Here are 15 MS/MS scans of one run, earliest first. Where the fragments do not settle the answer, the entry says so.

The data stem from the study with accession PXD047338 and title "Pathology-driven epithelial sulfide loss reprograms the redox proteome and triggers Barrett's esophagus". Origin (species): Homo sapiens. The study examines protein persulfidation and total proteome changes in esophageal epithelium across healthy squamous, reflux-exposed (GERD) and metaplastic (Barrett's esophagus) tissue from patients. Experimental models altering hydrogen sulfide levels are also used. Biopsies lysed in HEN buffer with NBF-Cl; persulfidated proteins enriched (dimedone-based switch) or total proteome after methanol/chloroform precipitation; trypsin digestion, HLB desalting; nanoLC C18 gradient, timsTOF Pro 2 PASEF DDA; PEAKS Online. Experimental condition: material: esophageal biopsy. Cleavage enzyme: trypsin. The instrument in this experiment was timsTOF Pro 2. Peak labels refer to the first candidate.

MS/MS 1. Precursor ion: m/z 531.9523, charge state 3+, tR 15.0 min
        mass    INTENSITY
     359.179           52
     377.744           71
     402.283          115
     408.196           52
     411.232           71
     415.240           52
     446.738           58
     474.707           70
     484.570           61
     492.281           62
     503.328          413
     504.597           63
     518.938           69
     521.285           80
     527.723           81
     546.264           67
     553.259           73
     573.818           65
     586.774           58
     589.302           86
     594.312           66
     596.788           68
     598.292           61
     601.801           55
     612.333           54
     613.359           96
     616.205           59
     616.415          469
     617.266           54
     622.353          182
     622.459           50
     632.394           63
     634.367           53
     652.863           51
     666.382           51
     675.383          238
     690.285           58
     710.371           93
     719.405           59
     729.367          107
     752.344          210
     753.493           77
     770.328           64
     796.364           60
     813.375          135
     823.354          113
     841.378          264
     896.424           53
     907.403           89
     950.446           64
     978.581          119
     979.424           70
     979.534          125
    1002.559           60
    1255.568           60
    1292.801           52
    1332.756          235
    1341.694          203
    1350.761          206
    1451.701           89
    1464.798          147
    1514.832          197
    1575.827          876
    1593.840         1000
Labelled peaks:
* 503.328 = y4
* 616.415 = y5 +L
* 978.581 = y9
* 675.383 = y12++ +SQR
* 1464.798 = y13 +D
* 770.328 = b7
* 841.378 = b8 +A
* 546.264 = b10++ +HL
* 596.788 = b11++ +T
* 1332.756 = y12-NH3
* 666.382 = y12-H2O++
* 752.344 = b7-H2O
* 823.354 = b8-H2O
* 1593.840 = parent
Peptide call: EDSQRPGAHLTVK[Formyl]K
Assignment confidence: 0.75
Alternatives: EDSQRPGAHLTVKK[Formyl] [0.10]
Precursor neutral mass: 1592.835 Da

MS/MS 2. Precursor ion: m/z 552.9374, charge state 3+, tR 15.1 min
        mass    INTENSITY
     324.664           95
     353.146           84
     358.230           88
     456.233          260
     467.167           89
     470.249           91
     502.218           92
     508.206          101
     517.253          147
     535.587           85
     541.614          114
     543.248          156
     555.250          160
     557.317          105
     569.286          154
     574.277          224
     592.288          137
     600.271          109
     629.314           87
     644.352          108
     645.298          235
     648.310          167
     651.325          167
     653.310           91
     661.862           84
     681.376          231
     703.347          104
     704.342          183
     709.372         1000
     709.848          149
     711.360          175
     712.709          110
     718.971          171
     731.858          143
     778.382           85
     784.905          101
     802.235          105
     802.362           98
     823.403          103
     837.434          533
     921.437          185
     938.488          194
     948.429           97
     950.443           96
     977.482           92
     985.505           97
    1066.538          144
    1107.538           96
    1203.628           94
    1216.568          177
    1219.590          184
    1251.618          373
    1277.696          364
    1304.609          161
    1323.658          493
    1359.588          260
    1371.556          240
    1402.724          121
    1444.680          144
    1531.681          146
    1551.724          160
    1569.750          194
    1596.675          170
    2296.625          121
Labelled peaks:
* 948.429 = y10
* 456.233 = b4
* 709.372 = b7 +PGV
* 837.434 = b8 +Q
* 938.488 = b9 +T
* 1066.538 = b10 +Q
* 1251.618 = b12 +GQ
* 802.362 = y9-H2O
* 592.288 = b6-H2O
* 653.310 = b13-NH3++
* 703.347 = b14-H2O++
* 731.858 = b15-H2O++
* 681.376 = a7
Peptide call: GQNRPGVQTQGQATGSA
Assignment confidence: 0.90
Modified residues: none; Mass error: -4.3 ppm; Bond coverage: 6 of 16; Precursor neutral mass: 1655.790 Da; Peptide ends: one end was not made by the enzyme

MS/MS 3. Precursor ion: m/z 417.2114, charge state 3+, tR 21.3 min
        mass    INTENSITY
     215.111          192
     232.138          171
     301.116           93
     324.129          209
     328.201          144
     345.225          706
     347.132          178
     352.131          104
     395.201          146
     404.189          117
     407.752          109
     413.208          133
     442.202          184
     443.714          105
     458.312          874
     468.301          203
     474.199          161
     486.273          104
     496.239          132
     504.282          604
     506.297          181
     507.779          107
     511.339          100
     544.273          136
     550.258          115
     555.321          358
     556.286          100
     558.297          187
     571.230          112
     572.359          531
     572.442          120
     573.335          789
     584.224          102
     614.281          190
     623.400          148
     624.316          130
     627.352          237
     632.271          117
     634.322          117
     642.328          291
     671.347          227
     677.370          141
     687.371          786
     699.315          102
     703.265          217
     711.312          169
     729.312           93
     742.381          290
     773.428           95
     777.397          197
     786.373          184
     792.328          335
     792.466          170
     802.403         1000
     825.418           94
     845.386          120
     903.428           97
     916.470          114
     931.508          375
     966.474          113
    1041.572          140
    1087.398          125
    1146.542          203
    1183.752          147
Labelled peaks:
* 232.138 = y2 +GR
* 345.225 = y3 +L
* 458.312 = y4 +L
* 573.335 = y5 +N[Deamidated]
* 687.371 = y6 +N
* 802.403 = y7 +D
* 792.328 = b7
* 215.111 = y2-NH3
* 328.201 = y3-NH3
Peptide call: AM[Oxidation]TKDNN[Deamidated]LLGR
Assignment confidence: 0.85
Alternatives: AM[Oxidation]TKDN[Deamidated]NLLGR [0.15]
Modified residues: oxidation on M2 and deamidation on N7; Mass error: -0.7 ppm; Bond coverage: 6 of 10; Precursor neutral mass: 1248.612 Da

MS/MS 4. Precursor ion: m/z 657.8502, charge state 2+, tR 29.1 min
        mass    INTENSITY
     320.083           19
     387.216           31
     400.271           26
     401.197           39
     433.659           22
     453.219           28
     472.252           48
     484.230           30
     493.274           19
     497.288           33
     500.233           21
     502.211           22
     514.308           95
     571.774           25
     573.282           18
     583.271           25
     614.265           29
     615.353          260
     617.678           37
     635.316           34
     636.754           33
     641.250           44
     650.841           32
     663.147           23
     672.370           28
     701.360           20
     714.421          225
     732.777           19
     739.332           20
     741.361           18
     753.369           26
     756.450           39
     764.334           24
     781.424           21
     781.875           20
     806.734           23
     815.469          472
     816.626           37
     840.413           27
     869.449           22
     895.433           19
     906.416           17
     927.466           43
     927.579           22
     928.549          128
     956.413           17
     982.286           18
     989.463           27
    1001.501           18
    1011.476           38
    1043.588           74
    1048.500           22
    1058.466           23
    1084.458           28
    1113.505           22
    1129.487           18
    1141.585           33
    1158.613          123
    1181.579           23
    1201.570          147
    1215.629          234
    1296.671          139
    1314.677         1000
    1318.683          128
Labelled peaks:
* 400.271 = y3 +PKR
* 514.308 = y4 +N
* 615.353 = y5 +T
* 714.421 = y6 +V
* 815.469 = y7 +T
* 928.549 = y8 +L
* 1043.588 = y9 +D
* 1158.613 = y10 +D
* 1215.629 = y11 +G
* 500.233 = b5
* 497.288 = y4-NH3
* 1141.585 = y10-NH3
* 583.271 = b6-H2O
Peptide call: VGDDLTVTNPKR
Assignment confidence: 0.99
Modified residues: none; Mass error: -6.1 ppm; Bond coverage: 9 of 11; Precursor neutral mass: 1313.686 Da; Peptide ends: one end was not made by the enzyme

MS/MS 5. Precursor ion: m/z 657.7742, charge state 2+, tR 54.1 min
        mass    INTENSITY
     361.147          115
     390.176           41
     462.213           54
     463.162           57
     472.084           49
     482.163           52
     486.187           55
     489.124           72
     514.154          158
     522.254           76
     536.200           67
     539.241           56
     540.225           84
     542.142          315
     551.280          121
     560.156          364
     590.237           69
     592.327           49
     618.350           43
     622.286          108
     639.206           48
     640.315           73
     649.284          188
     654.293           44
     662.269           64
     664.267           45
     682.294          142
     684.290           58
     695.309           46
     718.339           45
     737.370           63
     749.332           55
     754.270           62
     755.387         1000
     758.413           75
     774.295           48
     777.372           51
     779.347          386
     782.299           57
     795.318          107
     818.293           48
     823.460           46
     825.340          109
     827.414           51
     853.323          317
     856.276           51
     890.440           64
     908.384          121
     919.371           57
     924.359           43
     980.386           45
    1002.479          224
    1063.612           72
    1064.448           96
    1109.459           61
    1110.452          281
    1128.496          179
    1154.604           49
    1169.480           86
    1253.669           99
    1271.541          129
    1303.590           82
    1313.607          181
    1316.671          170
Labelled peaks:
* 462.213 = y4
* 755.387 = y7 +PPV
* 908.384 = y8 +E[Cation:Al]
* 1128.496 = y10 +GY
* 560.156 = b5
* 754.270 = b7 +PP
* 853.323 = b8 +V
* 1110.452 = b10 +QE
* 737.370 = y7-H2O
* 542.142 = b5-H2O
* 639.206 = b6-H2O
* 551.280 = internal PPVQE
Peptide call: ADGYEPPVQESV with an aluminium ion in place of three protons (+23.958 Da) (unlocalised)
Assignment confidence: 0.90
Precursor neutral mass: 1313.534 Da

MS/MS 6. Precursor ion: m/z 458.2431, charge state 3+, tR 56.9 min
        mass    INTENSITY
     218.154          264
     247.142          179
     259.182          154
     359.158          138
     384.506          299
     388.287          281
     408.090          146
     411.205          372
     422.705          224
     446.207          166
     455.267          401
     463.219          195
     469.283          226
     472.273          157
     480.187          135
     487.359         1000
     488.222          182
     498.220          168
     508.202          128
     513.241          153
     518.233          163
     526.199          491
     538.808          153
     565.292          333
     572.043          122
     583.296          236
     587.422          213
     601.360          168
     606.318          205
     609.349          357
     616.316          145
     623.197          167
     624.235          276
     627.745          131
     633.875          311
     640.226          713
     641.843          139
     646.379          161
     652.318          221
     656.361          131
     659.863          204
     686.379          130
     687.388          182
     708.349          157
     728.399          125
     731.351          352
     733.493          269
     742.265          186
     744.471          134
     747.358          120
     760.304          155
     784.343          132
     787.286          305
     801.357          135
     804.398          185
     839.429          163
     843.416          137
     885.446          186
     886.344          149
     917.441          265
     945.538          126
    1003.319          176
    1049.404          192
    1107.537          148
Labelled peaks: -
Peptide call: no reliable match
Precursor neutral mass: 1371.707 Da

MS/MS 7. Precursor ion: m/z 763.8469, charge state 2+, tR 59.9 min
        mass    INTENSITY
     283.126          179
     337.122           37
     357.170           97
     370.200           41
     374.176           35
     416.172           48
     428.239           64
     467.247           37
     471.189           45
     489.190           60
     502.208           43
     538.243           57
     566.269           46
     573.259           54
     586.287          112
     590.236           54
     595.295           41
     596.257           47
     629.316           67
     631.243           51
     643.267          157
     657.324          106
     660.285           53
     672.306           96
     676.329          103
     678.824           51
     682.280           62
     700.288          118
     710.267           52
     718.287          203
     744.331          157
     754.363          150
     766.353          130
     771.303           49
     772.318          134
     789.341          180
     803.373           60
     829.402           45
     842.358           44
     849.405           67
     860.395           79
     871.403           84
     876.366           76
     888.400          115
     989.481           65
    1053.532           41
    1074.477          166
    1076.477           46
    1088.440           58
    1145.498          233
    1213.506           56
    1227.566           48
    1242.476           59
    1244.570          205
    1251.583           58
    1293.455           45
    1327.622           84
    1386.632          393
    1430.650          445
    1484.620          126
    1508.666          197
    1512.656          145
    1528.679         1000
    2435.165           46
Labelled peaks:
* 283.126 = y2 +TY
* 489.190 = b6
* 590.236 = b7 +T
* 718.287 = b8 +Q
* 789.341 = b9 +A
* 888.400 = b10 +V
* 1074.477 = b12 +AD
* 1145.498 = b13 +A
* 1244.570 = b14 +V
* 700.288 = b8-H2O
* 416.172 = internal ADTQ
Peptide call: SGSAADTQAVADAVTY
Assignment confidence: 0.99
Modified residues: none; Mass error: -6.8 ppm; Bond coverage: 8 of 15; Precursor neutral mass: 1525.679 Da; Peptide ends: one end was not made by the enzyme

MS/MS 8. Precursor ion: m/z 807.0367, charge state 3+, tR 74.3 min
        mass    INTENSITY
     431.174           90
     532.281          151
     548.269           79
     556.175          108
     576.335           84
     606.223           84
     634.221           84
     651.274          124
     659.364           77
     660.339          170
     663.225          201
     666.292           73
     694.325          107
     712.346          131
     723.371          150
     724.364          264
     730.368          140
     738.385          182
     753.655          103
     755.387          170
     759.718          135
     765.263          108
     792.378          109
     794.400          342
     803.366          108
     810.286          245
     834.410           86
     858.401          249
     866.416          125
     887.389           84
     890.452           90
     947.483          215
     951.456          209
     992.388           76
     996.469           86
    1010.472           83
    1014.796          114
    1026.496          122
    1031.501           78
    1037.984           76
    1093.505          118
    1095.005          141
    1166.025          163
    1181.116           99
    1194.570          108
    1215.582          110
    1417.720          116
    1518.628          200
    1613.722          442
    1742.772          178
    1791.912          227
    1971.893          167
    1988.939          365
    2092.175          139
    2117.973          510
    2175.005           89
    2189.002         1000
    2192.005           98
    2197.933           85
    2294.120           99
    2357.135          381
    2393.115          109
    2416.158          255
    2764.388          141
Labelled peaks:
* 532.281 = y5
* 660.339 = y6 +Q
* 1031.501 = y9 +EEL
* 1194.570 = y10 +Y
* 858.401 = y14++
* 951.456 = y15++ +W
* 1988.939 = y16 +S
* 2117.973 = y17 +E
* 2189.002 = y18 +A
* 1095.005 = y18++
* 431.174 = b4
* 1971.893 = y16-NH3
Peptide call: TEAESWYQ[Deamidated]TKYEELQQTAGR
Assignment confidence: 0.90
Modified residues: deamidation on Q8; Mass error: -3.8 ppm; Bond coverage: 9 of 19; Precursor neutral mass: 2418.088 Da

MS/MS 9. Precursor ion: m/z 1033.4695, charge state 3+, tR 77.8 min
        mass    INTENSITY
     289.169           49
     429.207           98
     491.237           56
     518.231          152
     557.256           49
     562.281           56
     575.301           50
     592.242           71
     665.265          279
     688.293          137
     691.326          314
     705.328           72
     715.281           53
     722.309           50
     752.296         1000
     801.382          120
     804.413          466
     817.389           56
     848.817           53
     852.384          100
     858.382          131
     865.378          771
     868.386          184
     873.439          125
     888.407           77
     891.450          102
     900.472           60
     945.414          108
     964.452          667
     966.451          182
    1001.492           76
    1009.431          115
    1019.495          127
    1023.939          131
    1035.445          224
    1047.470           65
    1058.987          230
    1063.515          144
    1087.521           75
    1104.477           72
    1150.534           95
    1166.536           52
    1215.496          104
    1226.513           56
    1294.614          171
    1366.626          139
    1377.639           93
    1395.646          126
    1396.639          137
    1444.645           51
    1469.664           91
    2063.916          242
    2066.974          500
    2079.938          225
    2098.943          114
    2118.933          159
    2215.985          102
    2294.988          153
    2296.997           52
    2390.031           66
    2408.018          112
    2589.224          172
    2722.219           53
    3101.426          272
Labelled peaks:
* 518.231 = y4
* 665.265 = y5 +M[Oxidation]
* 752.296 = y6 +S
* 865.378 = y7 +L
* 964.452 = y8 +V
* 1063.515 = y9 +V
* 1150.534 = y10 +S
* 1366.626 = y12 +DT
* 801.382 = y7-CH4SO
* 858.382 = b15-NH3++
* 1009.431 = b18-H2O++
* 1058.987 = b19-H2O++
* 2215.985 = b20-H2O
Peptide call: [Formyl]-TLYDAELSQMQSHISDTSVVLSM[Oxidation]DNNR
Assignment confidence: 0.10
Alternatives: TLYDAELS[Formyl]QMQSHISDTSVVLSM[Oxidation]DNNR [0.05]; TLYDAELSQMQS[Formyl]HISDTSVVLSM[Oxidation]DNNR [0.05]; TLYDAELSQMQSHIS[Formyl]DTSVVLSM[Oxidation]DNNR [0.05]
Precursor neutral mass: 3097.387 Da

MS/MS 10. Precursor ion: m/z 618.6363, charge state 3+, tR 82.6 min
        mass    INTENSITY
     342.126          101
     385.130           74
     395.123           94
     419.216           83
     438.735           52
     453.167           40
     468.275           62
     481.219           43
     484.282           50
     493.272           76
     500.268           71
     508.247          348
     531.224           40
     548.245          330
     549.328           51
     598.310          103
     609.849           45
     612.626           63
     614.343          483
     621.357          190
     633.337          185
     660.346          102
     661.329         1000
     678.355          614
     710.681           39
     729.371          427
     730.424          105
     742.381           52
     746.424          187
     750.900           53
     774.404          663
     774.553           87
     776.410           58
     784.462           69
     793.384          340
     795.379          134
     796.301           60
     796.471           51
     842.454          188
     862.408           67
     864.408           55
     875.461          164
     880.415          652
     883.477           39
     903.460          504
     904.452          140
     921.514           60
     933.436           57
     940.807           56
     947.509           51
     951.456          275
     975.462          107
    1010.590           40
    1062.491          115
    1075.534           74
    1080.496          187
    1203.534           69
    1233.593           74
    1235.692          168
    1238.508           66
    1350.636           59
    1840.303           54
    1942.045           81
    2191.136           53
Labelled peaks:
* 508.247 = y4
* 678.355 = y6 +GI
* 793.384 = y7 +D
* 880.415 = y8 +S
* 951.456 = y9 +A
* 1080.496 = y10 +E
* 548.245 = b4
* 661.329 = b5 +I
* 774.404 = b6 +L
* 903.460 = b7 +E
* 862.408 = y8-H2O
* 933.436 = y9-H2O
* 1062.491 = y10-H2O
* 531.224 = b4-NH3
* 633.337 = a5
* 875.461 = a7
* 612.626 = parent-H2O+++
Peptide call: RFDEILEASDGIM[Dioxidation]VAR
Assignment confidence: 0.85
Modified residues: dioxidation on M13; Mass error: -6.4 ppm; Bond coverage: 8 of 15; Precursor neutral mass: 1852.887 Da

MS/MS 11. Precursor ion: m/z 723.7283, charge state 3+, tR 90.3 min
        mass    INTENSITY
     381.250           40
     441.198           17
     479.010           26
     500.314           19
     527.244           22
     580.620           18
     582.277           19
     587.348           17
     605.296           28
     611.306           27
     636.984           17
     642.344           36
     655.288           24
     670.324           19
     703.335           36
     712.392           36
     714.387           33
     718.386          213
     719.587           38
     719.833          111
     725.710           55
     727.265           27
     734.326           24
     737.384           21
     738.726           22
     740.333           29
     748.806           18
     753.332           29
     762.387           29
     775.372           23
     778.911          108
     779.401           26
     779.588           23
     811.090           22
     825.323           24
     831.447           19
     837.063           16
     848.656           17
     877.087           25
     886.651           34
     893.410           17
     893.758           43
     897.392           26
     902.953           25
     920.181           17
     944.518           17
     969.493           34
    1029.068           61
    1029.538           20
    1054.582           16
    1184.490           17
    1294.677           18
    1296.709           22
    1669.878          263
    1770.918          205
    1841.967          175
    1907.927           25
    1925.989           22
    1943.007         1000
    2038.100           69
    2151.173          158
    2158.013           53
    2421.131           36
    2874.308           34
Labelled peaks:
* 944.518 = y8
* 714.387 = y12++
* 778.911 = y13++ +E
* 1669.878 = y14 +I
* 1770.918 = y15 +T
* 1841.967 = y16 +A
* 1943.007 = y17 +T
* 500.314 = b5
* 1296.709 = y11-NH3
* 1925.989 = y17-NH3
* 2038.100 = y18-H2O
* 381.250 = b4-H2O
Peptide call: ILTATIENNRVILEIDN[Deamidated]AR
Assignment confidence: 0.40
Alternatives: ILTATIENN[Deamidated]RVILEIDNAR [0.05]
Precursor neutral mass: 2168.163 Da

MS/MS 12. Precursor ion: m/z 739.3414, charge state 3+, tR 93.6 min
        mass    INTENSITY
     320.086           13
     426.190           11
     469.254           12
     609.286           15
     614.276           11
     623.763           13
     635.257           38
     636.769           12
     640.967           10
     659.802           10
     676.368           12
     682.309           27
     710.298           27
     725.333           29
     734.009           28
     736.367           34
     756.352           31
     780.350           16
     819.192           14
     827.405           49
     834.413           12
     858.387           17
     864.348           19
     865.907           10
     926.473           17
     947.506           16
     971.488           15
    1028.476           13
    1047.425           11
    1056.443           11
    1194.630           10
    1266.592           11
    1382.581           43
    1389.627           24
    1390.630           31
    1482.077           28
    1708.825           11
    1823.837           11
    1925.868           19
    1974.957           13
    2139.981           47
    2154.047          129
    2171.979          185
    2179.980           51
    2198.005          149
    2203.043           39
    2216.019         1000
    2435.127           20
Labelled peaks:
* 469.254 = y3 +FFR
* 827.405 = y7
* 926.473 = y8 +V
* 635.257 = y11++ +GM[Oxidation]D[Cation:Al]
* 1382.581 = y12 +I
* 1708.825 = y15 +KVV
* 1823.837 = y16 +D
* 947.506 = b9
* 1389.627 = b13
* 636.769 = b12-H2O++
* 2216.019 = parent
* 1390.630 = b13 iso1
Peptide call: AGYTDKVVIGM[Oxidation]DVAASEFFR, carrying an aluminium ion in place of three protons (+23.958 Da) at an undetermined site
Assignment confidence: 0.40
Precursor neutral mass: 2215.002 Da

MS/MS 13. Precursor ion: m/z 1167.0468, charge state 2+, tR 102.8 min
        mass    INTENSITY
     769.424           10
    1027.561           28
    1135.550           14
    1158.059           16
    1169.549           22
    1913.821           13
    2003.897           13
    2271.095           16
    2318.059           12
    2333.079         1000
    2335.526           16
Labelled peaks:
* 769.424 = y6
* 2003.897 = y16
* 1158.059 = parent-H2O++
* 2333.079 = parent
Peptide call: TDLEM[Dioxidation]QIESLNEELAYM[Oxidation]KK
Assignment confidence: 0.35
Precursor neutral mass: 2332.079 Da

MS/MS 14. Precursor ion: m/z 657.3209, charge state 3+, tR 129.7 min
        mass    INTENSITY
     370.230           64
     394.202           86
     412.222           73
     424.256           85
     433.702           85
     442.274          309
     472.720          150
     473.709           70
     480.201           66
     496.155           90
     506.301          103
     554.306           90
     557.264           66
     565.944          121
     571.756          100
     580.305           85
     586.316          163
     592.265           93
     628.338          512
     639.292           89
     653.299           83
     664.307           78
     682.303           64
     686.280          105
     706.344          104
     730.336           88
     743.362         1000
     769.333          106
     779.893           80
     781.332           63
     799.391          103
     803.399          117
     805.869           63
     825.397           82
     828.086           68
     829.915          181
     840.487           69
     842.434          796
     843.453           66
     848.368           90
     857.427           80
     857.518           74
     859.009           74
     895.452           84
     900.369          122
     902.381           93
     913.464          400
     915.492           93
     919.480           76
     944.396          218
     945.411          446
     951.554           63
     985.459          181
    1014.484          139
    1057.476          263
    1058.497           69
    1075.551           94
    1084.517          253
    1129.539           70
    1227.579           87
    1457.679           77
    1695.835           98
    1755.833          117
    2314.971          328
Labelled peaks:
* 442.274 = y4
* 628.338 = y6 +GE
* 743.362 = y7 +D
* 842.434 = y8 +V
* 913.464 = y9 +A
* 730.336 = y13++
* 779.893 = y14++ +V
* 412.222 = b4
* 944.396 = b8
* 1057.476 = b9 +I
* 1227.579 = b11 +AV
* 825.397 = y8-NH3
* 895.452 = y9-H2O
* 394.202 = b4-H2O
Peptide call: VNPTVFFDIAVDGEPLGR with an aluminium ion in place of three protons (+23.958 Da); the site is not settled
Assignment confidence: 0.40
Precursor neutral mass: 1968.941 Da

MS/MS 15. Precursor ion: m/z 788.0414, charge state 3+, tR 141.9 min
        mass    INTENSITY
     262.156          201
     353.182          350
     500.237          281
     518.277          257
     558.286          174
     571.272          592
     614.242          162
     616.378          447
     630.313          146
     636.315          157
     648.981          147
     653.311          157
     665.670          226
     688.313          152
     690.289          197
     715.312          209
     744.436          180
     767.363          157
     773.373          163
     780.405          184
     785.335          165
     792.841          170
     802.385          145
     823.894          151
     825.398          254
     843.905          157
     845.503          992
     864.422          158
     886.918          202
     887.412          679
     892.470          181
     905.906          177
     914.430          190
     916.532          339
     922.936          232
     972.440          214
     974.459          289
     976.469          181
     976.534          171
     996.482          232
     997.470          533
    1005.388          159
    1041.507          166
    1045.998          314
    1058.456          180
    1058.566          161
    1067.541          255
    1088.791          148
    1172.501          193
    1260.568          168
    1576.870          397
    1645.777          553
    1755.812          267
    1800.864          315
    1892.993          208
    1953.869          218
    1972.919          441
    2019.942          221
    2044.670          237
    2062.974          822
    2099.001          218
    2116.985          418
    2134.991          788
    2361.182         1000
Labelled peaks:
* 262.156 = y2 +SR
* 616.378 = y5 +QLL
* 744.436 = y6 +Q
* 916.532 = y8 +AT
* 1645.777 = y15
* 887.412 = y16++ +Q
* 922.936 = y17++ +A
* 996.482 = y18++ +F
* 2062.974 = y19 +A
* 864.422 = b8
* 1755.812 = y16-H2O
* 914.430 = y17-NH3++
* 2116.985 = y20-NH3
* 353.182 = b4-H2O
Peptide call: EVAAFAQFGSDLDAATQQLLSR with an aluminium ion in place of three protons (+23.958 Da); the site is not settled
Assignment confidence: 0.40
Precursor neutral mass: 2361.102 Da